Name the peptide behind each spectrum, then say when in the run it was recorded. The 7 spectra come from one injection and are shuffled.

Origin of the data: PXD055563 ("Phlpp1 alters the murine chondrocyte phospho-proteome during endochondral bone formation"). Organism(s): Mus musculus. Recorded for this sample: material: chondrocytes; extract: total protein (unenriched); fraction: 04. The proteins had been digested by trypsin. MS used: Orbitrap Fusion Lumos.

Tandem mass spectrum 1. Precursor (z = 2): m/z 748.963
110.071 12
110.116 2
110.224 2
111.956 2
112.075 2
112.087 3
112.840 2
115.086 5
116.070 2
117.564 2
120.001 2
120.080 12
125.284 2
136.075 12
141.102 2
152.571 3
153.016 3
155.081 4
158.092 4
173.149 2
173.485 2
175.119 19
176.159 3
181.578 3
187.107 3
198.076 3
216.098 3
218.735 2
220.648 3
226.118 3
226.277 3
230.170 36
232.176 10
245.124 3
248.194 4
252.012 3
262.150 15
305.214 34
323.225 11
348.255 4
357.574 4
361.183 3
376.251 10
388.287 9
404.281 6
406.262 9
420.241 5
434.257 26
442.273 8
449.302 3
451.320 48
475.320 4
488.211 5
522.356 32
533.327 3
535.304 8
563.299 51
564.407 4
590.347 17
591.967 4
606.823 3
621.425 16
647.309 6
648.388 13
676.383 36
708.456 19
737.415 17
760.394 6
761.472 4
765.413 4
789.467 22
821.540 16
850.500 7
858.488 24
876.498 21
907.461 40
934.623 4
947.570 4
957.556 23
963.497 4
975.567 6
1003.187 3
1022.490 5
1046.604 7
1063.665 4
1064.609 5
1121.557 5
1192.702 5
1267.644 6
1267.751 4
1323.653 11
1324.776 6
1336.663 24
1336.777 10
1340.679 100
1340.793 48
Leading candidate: (tmtpro)-EEILSVAK(tmtpro)
Confidence: very strong, 99%
Other candidates: nothing close
Annotation: cleaved tag = 305.214, a1 = 406.262, b1 = 434.257, y1 = 451.320, y2 = 522.356, a2 = 535.304, b2 = 563.299, y3 = 621.425, a3 = 648.388, b3 = 676.383, y4 = 708.456, a4 = 761.472, b4 = 789.467, y5 = 821.540, b5-H2O = 858.488, b5 = 876.498, y6 = 934.623, a6 = 947.570, b6-H2O = 957.556, b6 = 975.567, b7 = 1046.604, y7 = 1063.665
RT (min): 81.4

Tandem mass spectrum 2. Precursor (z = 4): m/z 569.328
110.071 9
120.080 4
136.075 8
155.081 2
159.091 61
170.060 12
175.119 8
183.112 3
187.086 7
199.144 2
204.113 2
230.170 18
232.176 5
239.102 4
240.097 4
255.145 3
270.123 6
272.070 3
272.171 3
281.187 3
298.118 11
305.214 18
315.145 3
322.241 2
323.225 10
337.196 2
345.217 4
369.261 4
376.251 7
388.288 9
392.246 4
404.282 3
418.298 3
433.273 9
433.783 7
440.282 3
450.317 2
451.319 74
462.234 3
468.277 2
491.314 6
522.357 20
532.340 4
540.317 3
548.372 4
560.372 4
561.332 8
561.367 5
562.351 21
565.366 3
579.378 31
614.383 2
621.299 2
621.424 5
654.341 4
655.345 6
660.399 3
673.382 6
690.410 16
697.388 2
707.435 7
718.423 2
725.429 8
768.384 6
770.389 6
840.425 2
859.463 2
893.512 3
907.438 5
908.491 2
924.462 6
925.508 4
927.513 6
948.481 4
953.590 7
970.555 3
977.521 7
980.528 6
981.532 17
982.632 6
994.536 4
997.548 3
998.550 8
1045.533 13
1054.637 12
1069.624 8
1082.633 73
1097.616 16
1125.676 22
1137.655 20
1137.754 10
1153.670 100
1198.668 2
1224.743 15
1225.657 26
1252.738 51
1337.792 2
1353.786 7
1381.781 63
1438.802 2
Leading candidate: (tmtpro)-K(tmtpro)ESEAVEWQQK(tmtpro)
Confidence: very strong, 99%
Other candidates: nothing close
Annotation: imm(W) = 159.091, cleaved tag = 305.214, internal-WQ = 315.145, b1²⁺ = 369.261, b2²⁺ = 433.783, y1 = 451.319, y2-H2O = 561.367, y2-NH3 = 562.351, y2 = 579.378, y3-NH3 = 690.410, y3 = 707.435, y4 = 893.512, b3 = 953.590, a4 = 1054.637, b4 = 1082.633, a5 = 1125.676, prec²⁺ = 1137.655, b5 = 1153.670, a6 = 1224.743, b6 = 1252.738, a7 = 1353.786, b7 = 1381.781
RT (min): 63.2

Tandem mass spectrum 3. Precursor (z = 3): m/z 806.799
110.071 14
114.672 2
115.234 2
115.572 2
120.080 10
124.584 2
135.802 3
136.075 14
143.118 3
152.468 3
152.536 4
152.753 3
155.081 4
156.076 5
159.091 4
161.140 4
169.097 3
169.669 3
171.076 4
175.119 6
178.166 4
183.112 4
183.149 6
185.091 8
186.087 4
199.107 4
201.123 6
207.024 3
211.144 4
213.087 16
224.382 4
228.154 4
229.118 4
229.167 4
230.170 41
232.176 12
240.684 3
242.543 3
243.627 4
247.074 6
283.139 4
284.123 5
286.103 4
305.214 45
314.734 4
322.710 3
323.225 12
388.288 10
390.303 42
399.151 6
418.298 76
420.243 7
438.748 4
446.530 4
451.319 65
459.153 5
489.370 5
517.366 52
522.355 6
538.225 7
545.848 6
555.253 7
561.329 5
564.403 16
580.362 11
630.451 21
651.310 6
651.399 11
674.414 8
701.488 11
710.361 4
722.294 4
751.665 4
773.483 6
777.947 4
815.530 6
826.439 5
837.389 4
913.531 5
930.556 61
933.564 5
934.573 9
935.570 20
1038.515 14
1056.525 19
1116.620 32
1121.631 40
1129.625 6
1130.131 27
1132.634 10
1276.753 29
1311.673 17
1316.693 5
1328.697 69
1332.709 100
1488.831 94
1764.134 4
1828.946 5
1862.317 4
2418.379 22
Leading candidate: (tmtpro)-IVLANDPDADRLAVAEK(tmtpro)
Confidence: very strong, 99%
Other candidates: nothing close
Annotation: internal-DP-CO = 185.091, internal-AN = 186.087, internal-DP = 213.087, internal-PDA = 284.123, cleaved tag = 305.214, a1 = 390.303, internal-DPDA = 399.151, b1 = 418.298, y1 = 451.319, a2 = 489.370, b2 = 517.366, y7²⁺ = 545.848, internal-PDADR = 555.253, y2 = 580.362, b3 = 630.451, y3 = 651.399, b4 = 701.488, b5 = 815.530, b6-NH3 = 913.531, b6 = 930.556, y9 = 1276.753, b10-NH3 = 1311.673, b10 = 1328.697, y11 = 1488.831, prec = 2418.379
RT (min): 86.5

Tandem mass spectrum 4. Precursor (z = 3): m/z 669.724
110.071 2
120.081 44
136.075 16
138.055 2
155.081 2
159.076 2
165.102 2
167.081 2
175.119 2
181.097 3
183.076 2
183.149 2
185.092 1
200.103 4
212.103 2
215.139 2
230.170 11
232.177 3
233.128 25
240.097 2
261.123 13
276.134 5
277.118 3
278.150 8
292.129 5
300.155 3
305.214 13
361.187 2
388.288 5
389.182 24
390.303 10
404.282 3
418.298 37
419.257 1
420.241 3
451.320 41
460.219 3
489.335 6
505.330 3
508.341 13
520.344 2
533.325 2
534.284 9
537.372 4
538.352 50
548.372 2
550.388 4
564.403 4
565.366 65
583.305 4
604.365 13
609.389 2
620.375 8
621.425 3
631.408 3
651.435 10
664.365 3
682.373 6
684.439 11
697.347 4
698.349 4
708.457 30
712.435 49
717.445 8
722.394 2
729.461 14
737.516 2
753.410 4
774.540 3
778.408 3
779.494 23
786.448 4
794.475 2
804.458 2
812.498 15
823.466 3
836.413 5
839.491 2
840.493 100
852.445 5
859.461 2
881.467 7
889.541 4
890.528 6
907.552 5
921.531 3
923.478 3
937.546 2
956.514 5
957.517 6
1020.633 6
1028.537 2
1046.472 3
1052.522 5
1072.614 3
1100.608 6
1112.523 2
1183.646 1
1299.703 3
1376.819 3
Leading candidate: (tmtpro)-LFFQPYQAGLSK(tmtpro)
Confidence: very strong, 99%
Other candidates: nothing close
Annotation: imm(F) = 120.081, imm(Y) = 136.075, internal-QA = 200.103, internal-PY-CO = 233.128, internal-PY = 261.123, internal-FQ = 276.134, internal-YQ = 292.129, cleaved tag = 305.214, internal-QPY = 389.182, a1 = 390.303, b1 = 418.298, y1 = 451.320, internal-PYQA = 460.219, y2-H2O = 520.344, a2 = 537.372, y2 = 538.352, b2 = 565.366, y3 = 651.435, a3 = 684.439, y4 = 708.457, b3 = 712.435, y5 = 779.494, a4 = 812.498, b4-NH3 = 823.466, b4 = 840.493, y6-H2O = 889.541, y6-NH3 = 890.528, y6 = 907.552, b5 = 937.546, a6 = 1072.614, b6 = 1100.608, b8 = 1299.703
RT (min): 106.7

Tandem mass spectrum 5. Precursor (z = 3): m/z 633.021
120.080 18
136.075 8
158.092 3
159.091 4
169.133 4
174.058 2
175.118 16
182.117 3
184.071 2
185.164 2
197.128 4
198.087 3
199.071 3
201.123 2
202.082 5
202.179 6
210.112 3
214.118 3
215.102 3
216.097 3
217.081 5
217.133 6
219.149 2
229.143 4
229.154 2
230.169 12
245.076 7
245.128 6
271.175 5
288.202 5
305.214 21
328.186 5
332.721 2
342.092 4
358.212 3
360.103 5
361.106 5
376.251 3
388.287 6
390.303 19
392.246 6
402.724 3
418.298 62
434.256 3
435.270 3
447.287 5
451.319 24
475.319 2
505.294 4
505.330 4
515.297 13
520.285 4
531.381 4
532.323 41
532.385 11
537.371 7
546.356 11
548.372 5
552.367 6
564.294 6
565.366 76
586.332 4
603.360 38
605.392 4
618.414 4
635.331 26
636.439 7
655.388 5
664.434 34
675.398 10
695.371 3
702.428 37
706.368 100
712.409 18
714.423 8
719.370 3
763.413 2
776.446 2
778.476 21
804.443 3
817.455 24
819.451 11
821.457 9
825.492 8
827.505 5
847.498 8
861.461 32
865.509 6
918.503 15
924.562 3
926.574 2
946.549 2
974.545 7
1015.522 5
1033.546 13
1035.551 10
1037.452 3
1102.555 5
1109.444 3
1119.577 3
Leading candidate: (tmtpro)-IFVNSNTDVAPFLR
Confidence: very strong, 99%
Other candidates: nothing close
Annotation: imm(F) = 120.080, y1-NH3 = 158.092, y1 = 175.118, internal-NS-H2O = 184.071, internal-NT-H2O = 198.087, internal-TD-H2O = 199.071, internal-NS = 202.082, internal-VN = 214.118, internal-DV = 215.102, internal-NT = 216.097, internal-TD = 217.081, internal-PF-CO = 217.133, internal-PF = 245.128, y2-NH3 = 271.175, y2 = 288.202, cleaved tag = 305.214, internal-PFL = 358.212, a1 = 390.303, b1 = 418.298, y3 = 435.270, y4-NH3 = 515.297, y4 = 532.323, a2 = 537.371, b2 = 565.366, y5-NH3 = 586.332, y5 = 603.360, a3 = 636.439, b3 = 664.434, y6 = 702.428, b4 = 778.476, y7 = 817.455, b5-H2O = 847.498, b5 = 865.509, y8 = 918.503, y9-NH3 = 1015.522, y10-NH3 = 1102.555, y10 = 1119.577
RT (min): 107.7

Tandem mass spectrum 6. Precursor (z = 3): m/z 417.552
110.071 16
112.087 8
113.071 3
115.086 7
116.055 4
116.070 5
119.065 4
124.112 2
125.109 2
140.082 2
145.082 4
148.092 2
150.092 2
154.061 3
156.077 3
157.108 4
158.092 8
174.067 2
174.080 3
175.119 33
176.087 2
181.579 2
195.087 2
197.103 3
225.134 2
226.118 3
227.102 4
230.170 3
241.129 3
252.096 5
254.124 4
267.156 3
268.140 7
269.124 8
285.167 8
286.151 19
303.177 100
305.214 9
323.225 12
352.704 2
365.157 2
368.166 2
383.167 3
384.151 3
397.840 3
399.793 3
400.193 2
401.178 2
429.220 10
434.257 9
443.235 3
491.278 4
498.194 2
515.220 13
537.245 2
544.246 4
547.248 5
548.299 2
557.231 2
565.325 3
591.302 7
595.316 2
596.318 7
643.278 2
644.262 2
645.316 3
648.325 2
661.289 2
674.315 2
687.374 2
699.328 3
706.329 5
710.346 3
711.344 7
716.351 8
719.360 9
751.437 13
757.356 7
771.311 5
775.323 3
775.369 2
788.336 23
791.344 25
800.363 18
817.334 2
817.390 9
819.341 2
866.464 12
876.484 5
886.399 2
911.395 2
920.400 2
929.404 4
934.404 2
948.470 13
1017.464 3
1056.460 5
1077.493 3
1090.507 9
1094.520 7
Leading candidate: (tmtpro)-EGGREDQR
Confidence: very strong, 99%
Other candidates: nothing close
Annotation: imm(R-NH3) = 112.087, y1-H2O = 157.108, y1-NH3 = 158.092, y1 = 175.119, y2-H2O = 285.167, y2-NH3 = 286.151, y2 = 303.177, cleaved tag = 305.214, b4²⁺ = 352.704, y3-H2O = 400.193, y3-NH3 = 401.178, b1 = 434.257, b2 = 491.278, y4 = 547.248, b3 = 548.299, b4-NH3 = 687.374, y7-NH3 = 800.363, y7 = 817.390, b6 = 948.470
RT (min): 11.0

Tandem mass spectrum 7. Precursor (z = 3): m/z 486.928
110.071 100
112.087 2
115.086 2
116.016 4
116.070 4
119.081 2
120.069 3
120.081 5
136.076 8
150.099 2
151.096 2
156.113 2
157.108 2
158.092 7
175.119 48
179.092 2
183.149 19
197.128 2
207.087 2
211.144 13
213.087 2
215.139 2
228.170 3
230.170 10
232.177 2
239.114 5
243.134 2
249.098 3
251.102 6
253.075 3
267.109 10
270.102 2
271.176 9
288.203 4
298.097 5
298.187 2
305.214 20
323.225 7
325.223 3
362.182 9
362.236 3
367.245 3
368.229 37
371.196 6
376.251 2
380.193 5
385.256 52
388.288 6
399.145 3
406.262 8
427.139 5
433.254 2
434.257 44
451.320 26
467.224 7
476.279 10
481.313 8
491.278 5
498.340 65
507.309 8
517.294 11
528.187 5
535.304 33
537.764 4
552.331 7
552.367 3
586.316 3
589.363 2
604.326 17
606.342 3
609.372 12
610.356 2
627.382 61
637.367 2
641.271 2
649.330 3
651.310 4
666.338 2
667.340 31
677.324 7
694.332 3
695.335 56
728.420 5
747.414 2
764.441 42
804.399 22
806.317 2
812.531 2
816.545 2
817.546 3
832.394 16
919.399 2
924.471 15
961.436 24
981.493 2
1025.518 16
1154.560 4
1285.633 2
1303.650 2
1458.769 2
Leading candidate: (tmtpro)-ETC(cam)HELPIR
Confidence: very strong, 99%
Other candidates: nothing close
Annotation: imm(H) = 110.071, imm(R-NH3) = 112.087, y1-H2O = 157.108, y1-NH3 = 158.092, y1 = 175.119, internal-LP-CO = 183.149, internal-LP = 211.144, internal-EL-CO = 215.139, internal-HE-CO = 239.114, internal-EL = 243.134, internal-HE-H2O = 249.098, internal-HE = 267.109, internal-C(cam)H-CO = 270.102, y2-NH3 = 271.176, y2 = 288.203, internal-C(cam)H = 298.097, cleaved tag = 305.214, internal-HEL-H2O = 362.182, y3-H2O = 367.245, y3-NH3 = 368.229, internal-HEL = 380.193, y3 = 385.256, internal-TC(cam)H = 399.145, a1 = 406.262, internal-C(cam)HE = 427.139, b1 = 434.257, y4-NH3 = 481.313, y4 = 498.340, a2 = 507.309, b2-H2O = 517.294, internal-TC(cam)HE = 528.187, b2 = 535.304, b6²⁺ = 537.764, y5-H2O = 609.372, y5-NH3 = 610.356, y5 = 627.382, a3 = 667.340, b3-H2O = 677.324, b3 = 695.335, y6-NH3 = 747.414, y6 = 764.441, a4 = 804.399, b4 = 832.394, y7 = 924.471, b5 = 961.436, y8 = 1025.518, prec = 1458.769
RT (min): 47.2